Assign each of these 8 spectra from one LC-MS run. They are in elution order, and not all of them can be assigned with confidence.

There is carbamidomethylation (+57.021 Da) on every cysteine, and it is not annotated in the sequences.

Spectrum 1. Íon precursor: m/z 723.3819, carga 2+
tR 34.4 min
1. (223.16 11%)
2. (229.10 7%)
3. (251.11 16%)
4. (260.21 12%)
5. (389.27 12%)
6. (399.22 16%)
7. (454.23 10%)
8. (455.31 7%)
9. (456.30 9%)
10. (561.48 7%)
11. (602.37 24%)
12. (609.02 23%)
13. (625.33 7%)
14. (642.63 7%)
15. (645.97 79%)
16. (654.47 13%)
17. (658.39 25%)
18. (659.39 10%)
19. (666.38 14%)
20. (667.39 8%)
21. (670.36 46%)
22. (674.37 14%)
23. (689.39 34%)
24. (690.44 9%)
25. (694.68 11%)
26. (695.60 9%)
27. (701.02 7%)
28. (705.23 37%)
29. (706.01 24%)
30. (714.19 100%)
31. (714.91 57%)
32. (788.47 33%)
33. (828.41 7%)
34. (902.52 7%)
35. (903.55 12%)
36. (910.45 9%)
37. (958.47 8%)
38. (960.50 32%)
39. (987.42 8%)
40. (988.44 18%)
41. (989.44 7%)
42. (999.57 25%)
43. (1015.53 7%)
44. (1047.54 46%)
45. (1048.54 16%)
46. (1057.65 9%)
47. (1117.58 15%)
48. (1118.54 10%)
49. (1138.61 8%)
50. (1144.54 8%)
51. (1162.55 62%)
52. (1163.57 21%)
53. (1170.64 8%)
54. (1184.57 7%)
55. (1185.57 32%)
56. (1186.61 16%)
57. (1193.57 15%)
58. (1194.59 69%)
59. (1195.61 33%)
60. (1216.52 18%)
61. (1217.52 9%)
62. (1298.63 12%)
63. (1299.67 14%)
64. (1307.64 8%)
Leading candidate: (+42.01)-LKDSGDVSNVIEK [very likely]
PTMs: acetylation on the N-terminus; Calculated mass: 1444.7409 Da; Precursor mass error: +5.7 ppm; Share of listed intensity explained: 45%; Precursor neutral mass: 1444.749 Da
Ion assignments: 389.27 y(3), 399.22 b(3), 602.37 y(5), 645.97 y(12)^2, 658.39 b(6), 659.39 b(6) isotope, 689.39 y(6), 690.44 y(6) isotope, 714.19 parent-18^2, 788.47 y(7), 903.55 y(8), 958.47 b(9), 960.50 y(9), 1047.54 y(10), 1048.54 y(10) isotope, 1057.65 b(10), 1144.54 y(11)-18, 1162.55 y(11), 1163.57 y(11) isotope, 1170.64 b(11), 1299.67 b(12)

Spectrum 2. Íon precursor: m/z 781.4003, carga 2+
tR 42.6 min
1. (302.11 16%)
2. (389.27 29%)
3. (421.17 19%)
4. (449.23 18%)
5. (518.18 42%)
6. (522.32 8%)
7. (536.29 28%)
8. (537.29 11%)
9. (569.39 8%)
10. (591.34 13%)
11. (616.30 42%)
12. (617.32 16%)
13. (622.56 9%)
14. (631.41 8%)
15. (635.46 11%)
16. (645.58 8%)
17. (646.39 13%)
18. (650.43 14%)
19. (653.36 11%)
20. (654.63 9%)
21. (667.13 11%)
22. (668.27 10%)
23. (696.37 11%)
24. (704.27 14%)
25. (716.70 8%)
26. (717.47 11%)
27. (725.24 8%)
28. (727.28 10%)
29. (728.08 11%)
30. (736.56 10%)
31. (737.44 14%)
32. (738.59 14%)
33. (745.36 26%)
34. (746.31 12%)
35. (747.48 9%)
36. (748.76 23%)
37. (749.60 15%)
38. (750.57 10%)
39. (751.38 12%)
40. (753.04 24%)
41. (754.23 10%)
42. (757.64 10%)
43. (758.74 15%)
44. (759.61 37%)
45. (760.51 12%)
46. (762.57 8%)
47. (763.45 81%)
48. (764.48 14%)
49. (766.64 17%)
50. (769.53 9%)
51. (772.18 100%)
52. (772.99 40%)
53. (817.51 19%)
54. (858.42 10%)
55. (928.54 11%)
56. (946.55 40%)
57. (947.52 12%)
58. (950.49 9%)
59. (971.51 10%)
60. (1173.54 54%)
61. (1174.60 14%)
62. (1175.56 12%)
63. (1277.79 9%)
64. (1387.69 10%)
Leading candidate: (+42.01)-STRNDELLSDLTR [likely]
Precursor neutral mass: 1560.786 Da
Ion assignments: 389.27 y(3), 522.32 y(9)-18^2, 591.34 y(5), 616.30 b(5), 617.32 b(5) isotope, 716.70 y(12)^2, 727.28 b(6)-18, 745.36 b(6), 746.31 b(6) isotope, 772.18 parent-18^2, 817.51 y(7), 858.42 b(7), 928.54 y(8)-18, 946.55 y(8), 947.52 y(8) isotope, 971.51 b(8), 1173.54 b(10), 1174.60 b(10) isotope, 1175.56 y(10), 1387.69 b(12)

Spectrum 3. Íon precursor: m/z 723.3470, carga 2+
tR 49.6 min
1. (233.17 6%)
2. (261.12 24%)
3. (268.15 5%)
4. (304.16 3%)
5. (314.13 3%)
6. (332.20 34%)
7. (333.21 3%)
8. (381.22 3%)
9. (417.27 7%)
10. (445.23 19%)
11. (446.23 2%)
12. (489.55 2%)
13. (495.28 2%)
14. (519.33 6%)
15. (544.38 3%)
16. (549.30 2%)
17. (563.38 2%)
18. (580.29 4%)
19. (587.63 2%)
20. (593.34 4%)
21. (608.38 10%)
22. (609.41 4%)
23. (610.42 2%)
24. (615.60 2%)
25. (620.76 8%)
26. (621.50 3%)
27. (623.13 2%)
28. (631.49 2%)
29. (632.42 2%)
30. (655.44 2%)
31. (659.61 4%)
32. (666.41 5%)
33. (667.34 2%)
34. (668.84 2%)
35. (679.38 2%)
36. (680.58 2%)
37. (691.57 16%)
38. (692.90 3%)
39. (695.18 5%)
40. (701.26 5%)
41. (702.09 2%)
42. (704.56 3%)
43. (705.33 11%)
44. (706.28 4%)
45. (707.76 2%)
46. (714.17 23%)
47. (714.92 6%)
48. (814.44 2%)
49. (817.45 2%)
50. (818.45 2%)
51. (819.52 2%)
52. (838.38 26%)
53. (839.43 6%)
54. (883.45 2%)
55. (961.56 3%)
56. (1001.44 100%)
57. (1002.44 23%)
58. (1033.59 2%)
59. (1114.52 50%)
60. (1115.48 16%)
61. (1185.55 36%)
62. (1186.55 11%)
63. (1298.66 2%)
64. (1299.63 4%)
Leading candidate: M(+15.99)LAIYDGFD(-18.01)GFAK [likely]; alternatively M(+15.99)LAIYD(-18.01)GFDGFAK [long shot]
Precursor neutral mass: 1444.679 Da
Ion assignments for the first candidate: 233.17 a(2), 261.12 b(2), 304.16 a(3), 314.13 b(3)-18, 332.20 b(3), 417.27 a(4), 445.23 b(4), 446.23 b(4) isotope, 519.33 y(5), 580.29 a(5), 593.34 y(11)^2, 608.38 b(5), 609.41 b(5) isotope, 666.41 y(6), 667.34 y(6) isotope, 705.33 b(6)-18 or y(7)-18, 714.17 parent-18^2, 838.38 y(8), 839.43 y(8) isotope, 1001.44 y(9), 1002.44 y(9) isotope, 1114.52 y(10), 1115.48 y(10) isotope, 1185.55 y(11), 1186.55 y(11) isotope, 1298.66 y(12), 1299.63 b(12)

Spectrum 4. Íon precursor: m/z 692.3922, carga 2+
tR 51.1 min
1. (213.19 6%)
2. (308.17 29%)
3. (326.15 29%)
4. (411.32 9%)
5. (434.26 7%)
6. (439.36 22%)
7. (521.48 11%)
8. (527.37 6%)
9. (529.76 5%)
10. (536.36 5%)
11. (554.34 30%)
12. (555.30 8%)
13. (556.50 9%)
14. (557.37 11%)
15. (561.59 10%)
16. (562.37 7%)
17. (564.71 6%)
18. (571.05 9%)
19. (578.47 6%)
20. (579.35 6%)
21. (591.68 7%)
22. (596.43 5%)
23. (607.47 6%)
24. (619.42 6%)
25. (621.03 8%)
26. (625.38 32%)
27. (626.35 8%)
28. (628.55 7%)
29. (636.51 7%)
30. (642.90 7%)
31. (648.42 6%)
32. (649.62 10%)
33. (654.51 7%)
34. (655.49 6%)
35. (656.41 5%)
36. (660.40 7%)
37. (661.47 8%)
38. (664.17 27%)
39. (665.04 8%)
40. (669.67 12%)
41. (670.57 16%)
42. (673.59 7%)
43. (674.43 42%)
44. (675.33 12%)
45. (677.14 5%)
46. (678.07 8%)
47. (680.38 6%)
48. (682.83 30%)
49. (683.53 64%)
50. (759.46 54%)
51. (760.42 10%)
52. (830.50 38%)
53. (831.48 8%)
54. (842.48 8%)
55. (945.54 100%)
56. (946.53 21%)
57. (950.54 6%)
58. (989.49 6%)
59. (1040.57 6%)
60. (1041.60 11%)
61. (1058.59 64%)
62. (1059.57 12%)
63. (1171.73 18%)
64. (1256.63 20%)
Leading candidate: (+26.02)-VSIIDAPDISSLK [toss-up]
Precursor neutral mass: 1382.770 Da
Ion assignments: 213.19 b(2), 308.17 b(3)-18, 326.15 b(3), 411.32 a(4), 434.26 y(4), 439.36 b(4), 529.76 y(10)^2, 536.36 b(5)-18, 554.34 b(5), 555.30 b(5) isotope, 607.47 b(6)-18, 621.03 y(12)-18^2, 625.38 b(6), 626.35 b(6) isotope, 683.53 parent-18^2, 759.46 y(7), 760.42 y(7) isotope, 830.50 y(8), 831.48 y(8) isotope, 945.54 y(9), 946.53 y(9) isotope, 950.54 b(9), 1040.57 y(10)-18, 1041.60 y(10)-17, 1058.59 y(10), 1059.57 y(10) isotope, 1171.73 y(11)

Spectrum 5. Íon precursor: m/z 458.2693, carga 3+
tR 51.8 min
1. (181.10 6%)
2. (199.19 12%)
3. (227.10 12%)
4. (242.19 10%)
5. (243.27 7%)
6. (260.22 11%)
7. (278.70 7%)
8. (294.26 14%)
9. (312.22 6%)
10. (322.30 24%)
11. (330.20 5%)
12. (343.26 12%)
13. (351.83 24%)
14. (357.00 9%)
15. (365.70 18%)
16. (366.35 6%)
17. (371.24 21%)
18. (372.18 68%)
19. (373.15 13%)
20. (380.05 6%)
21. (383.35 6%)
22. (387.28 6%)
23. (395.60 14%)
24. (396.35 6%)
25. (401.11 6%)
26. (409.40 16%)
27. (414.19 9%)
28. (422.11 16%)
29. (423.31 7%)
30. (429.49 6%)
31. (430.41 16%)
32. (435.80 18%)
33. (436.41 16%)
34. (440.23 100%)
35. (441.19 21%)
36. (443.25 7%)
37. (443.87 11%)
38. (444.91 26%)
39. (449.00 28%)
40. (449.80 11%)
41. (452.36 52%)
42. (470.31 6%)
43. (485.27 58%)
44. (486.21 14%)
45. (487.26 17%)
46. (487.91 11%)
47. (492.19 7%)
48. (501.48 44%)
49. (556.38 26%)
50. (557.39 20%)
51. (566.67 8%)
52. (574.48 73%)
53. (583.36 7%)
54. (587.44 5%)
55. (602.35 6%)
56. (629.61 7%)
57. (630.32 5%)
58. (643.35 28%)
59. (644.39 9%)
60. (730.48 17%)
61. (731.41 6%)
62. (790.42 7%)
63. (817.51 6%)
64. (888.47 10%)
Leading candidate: IKLDLFSALGD(-18.01)AK [likely]
Precursor neutral mass: 1371.786 Da
Ion assignments: 242.19 b(2), 278.70 y(6)^2, 322.30 y(7)^2, 365.70 b(6)^2, 372.18 y(4), 373.15 y(4) isotope, 395.60 y(8)^2, 409.40 b(7)^2, 435.80 b(8)-18^2, 443.25 y(9)-18^2, 444.91 b(8)^2, 470.31 b(4), 485.27 y(5), 486.21 y(5) isotope, 501.48 b(9)^2, 556.38 y(6), 583.36 b(5), 630.32 y(12)^2, 643.35 y(7), 644.39 y(7) isotope, 730.48 b(6), 731.41 b(6) isotope, 790.42 y(8), 817.51 b(7), 888.47 b(8)

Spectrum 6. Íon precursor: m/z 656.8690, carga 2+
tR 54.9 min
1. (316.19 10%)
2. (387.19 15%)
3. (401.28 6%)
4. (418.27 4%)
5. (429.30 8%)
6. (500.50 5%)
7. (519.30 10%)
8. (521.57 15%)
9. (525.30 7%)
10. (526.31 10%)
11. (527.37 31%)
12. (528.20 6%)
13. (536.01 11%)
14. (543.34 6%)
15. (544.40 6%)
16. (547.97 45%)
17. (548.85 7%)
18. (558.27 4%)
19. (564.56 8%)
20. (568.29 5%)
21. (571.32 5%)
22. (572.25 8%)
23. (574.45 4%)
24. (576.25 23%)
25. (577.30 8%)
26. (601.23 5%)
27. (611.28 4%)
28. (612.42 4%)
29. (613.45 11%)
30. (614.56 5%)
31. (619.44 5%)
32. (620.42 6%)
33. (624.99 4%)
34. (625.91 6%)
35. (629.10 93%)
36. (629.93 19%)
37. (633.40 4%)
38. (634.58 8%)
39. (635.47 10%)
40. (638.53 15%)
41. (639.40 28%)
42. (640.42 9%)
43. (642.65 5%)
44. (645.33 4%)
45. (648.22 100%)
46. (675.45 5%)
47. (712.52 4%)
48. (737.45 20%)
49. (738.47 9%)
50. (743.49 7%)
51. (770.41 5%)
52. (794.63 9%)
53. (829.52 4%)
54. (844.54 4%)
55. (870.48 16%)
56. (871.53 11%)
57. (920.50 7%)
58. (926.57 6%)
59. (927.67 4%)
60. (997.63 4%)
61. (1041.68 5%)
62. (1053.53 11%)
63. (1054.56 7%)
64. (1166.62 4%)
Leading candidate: (+42.01)-GGLALALVGTQDR [long shot]
Precursor neutral mass: 1311.723 Da
Ion assignments: 401.28 y(3)-17, 418.27 y(3), 519.30 y(4), 525.30 b(6), 558.27 y(5)-18, 576.25 y(5), 577.30 y(5) isotope, 620.42 b(7)-18, 638.53 b(7), 648.22 parent-18^2, 675.45 y(6), 737.45 b(8), 738.47 b(8) isotope, 770.41 y(7)-18, 794.63 b(9)

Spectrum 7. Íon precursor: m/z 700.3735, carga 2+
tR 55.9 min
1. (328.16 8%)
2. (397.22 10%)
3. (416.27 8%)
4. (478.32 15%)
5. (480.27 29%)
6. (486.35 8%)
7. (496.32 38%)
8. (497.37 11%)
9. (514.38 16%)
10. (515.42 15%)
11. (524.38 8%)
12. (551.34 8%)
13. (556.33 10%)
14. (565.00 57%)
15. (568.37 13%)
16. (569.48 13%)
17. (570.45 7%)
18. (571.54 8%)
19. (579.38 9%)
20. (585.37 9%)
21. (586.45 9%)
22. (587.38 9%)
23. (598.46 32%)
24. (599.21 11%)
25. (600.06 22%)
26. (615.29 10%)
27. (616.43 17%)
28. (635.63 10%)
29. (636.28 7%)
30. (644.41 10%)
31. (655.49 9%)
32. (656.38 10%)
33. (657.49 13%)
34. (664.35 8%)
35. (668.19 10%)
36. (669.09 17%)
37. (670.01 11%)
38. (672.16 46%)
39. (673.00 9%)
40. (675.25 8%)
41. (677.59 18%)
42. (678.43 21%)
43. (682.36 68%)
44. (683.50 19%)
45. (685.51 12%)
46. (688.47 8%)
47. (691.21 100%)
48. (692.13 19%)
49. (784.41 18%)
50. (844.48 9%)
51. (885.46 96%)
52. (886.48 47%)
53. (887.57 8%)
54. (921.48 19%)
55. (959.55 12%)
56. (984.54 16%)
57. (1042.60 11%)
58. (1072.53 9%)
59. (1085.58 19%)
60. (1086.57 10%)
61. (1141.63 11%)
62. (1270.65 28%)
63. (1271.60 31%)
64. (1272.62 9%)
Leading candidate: DVILDDLSLTGE(-18.01)K [toss-up]
Precursor neutral mass: 1398.732 Da
Ion assignments: 328.16 b(3), 416.27 y(4), 480.27 y(9)^2, 556.33 b(5), 616.43 y(6), 691.21 parent-18^2, 784.41 b(7), 844.48 y(8), 959.55 y(9), 984.54 b(9), 1072.53 y(10), 1085.58 b(10), 1086.57 b(10) isotope

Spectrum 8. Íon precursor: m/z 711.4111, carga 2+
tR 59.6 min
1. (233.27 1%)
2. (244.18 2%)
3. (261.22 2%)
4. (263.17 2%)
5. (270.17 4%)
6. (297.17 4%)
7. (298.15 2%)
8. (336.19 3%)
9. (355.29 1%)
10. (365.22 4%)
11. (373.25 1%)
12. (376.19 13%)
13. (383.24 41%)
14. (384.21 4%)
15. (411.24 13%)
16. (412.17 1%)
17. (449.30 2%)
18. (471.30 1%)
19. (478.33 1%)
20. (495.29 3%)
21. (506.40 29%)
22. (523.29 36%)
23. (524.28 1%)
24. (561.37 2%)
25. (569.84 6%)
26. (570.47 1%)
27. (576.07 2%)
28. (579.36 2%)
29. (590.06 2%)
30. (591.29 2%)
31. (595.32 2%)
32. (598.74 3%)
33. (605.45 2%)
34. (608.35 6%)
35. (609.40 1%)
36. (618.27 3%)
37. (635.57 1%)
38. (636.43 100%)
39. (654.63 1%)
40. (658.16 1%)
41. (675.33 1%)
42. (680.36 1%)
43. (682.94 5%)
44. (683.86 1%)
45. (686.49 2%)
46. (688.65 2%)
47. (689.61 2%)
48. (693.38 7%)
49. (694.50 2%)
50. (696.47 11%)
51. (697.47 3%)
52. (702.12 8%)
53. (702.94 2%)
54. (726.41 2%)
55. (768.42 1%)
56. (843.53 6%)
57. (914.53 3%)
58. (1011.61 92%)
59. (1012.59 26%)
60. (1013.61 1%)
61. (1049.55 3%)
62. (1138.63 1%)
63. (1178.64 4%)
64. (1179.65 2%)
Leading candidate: ID(-18.01)SLPAFPLLEPK [toss-up]; alternatively IDS(-18.01)LPAFPLLEPK [long shot]
Precursor neutral mass: 1420.808 Da
Ion assignments for the first candidate: 244.18 y(2), 270.17 a(3), 298.15 b(3), 373.25 y(3), 383.24 a(4), 411.24 b(4), 412.17 b(4) isotope, 506.40 y(9)^2, 579.36 b(6), 696.47 y(6), 697.47 y(6) isotope, 726.41 b(7), 843.53 y(7), 914.53 y(8), 1011.61 y(9), 1012.59 y(9) isotope, 1049.55 b(10), 1178.64 b(11), 1179.65 b(11) isotope

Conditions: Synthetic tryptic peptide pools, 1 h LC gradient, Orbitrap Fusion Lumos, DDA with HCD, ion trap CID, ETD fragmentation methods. Recorded for this sample: run type: standard; material: synthetic tryptic peptide pool. Fragmented using CID. Fragments were measured at unit resolution, so match them within 0.5 m/z. Source: synthetic peptides.